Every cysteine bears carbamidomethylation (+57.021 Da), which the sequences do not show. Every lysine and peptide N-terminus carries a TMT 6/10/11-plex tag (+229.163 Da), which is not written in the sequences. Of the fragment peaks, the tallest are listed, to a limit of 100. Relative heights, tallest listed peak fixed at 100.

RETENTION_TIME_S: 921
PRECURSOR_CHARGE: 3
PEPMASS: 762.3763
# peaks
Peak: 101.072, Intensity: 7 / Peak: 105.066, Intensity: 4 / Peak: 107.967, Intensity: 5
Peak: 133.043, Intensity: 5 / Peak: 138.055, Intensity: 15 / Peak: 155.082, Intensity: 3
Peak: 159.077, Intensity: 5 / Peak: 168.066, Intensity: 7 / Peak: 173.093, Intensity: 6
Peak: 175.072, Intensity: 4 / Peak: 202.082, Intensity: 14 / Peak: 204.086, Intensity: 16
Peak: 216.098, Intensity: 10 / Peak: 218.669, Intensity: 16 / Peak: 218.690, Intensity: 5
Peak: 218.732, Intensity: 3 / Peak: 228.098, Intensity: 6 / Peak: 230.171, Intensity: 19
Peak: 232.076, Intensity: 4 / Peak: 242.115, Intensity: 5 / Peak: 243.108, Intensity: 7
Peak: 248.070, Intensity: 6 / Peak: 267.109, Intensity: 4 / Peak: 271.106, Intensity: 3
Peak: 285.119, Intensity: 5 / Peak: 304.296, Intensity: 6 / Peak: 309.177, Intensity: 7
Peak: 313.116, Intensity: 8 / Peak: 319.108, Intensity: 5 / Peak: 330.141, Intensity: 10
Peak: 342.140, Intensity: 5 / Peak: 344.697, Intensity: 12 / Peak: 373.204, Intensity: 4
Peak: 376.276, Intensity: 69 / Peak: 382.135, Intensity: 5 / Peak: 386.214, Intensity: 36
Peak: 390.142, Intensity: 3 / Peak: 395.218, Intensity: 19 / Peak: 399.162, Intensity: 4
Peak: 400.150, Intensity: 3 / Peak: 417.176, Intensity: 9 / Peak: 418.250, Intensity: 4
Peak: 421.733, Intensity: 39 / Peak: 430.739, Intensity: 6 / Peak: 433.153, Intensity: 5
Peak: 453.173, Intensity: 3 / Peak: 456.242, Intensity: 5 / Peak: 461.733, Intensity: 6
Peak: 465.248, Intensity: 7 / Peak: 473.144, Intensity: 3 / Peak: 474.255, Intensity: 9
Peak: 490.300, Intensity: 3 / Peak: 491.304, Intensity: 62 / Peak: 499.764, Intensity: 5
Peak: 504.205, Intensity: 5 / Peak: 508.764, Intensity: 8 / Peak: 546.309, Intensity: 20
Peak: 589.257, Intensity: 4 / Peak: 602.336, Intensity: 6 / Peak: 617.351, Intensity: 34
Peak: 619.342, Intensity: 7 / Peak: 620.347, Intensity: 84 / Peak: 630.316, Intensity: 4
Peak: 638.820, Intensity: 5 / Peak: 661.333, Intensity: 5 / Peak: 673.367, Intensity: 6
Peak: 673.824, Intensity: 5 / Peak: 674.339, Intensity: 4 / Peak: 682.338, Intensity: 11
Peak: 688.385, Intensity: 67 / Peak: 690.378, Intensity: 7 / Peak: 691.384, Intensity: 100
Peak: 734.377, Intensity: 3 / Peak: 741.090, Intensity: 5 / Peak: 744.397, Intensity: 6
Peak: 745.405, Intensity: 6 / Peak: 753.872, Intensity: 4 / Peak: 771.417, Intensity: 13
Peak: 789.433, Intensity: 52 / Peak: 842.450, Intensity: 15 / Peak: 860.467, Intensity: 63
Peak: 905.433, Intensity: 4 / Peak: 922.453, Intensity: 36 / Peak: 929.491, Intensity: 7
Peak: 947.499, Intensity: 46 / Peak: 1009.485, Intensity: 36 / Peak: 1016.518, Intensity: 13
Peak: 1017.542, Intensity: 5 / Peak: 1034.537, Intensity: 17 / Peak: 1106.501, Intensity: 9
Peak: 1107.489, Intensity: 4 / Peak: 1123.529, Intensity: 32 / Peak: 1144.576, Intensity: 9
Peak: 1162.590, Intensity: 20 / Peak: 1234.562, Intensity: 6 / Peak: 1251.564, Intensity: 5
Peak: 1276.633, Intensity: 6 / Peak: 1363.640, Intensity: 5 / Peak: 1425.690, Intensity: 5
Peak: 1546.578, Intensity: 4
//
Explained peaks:
y1 +K	376.28
y2 +D	491.30
y3 +E	620.35
y4 +A	691.38
y6 +CA	922.45
y6²⁺	461.73
y7 +S	1009.49
y8 +N	1123.53
b2 +ST	418.25
b3 +Q	546.31
b4 +A	617.35
b5 +A	688.39
b6 +T	789.43
b7 +A	860.47
b8 +S	947.50
b9 +S	1034.54
b10 +Q	1162.59
b11 +N	1276.63
y3-H2O	602.34
y4-H2O	673.37
y5-NH3	745.41
y5-NH3²⁺	373.20
y6-NH3	905.43
y8-NH3	1106.50
y9-NH3	1234.56
b6-H2O	771.42
b7-H2O	842.45
b8-H2O	929.49
b9-H2O	1016.52
b10-H2O	1144.58
int AT-H2O	155.08
int AS	159.08
int AT	173.09
int SS	175.07
int NS	202.08
int SQ	216.10
int CA	232.08
int QN	243.11
int SC	248.07
int SCA	319.11
int SQN	330.14
int SCAA	390.14
int SSQN	417.18
int NSCA	433.15
imm. Q	101.07
imm. C(cam)	133.04
intact tag	230.17
Top hit: STQAATASSQNSCAAEDK (very high)
Elemental formula: C85[13C]8H155N25[15N]2O37S; Calculated monoisotopic mass: 2284.1007 Da; Precursor error: +2.8 ppm; Matched intensity: 71%; Cleavages seen: 15 of 17; Neutral mass: 2284.107 Da; Peptide ends: one end was not made by the enzyme; Order taken from the database: S1-T2, C13-A14

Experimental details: organism=Rattus norvegicus. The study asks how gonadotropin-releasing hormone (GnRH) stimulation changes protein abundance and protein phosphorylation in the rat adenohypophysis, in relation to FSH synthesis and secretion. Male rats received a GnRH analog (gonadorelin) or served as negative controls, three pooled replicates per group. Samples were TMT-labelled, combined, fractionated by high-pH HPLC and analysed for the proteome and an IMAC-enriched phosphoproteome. The proteins were cleaved with trypsin. Instrument used: Q Exactive HF. Fragmentation used: HCD.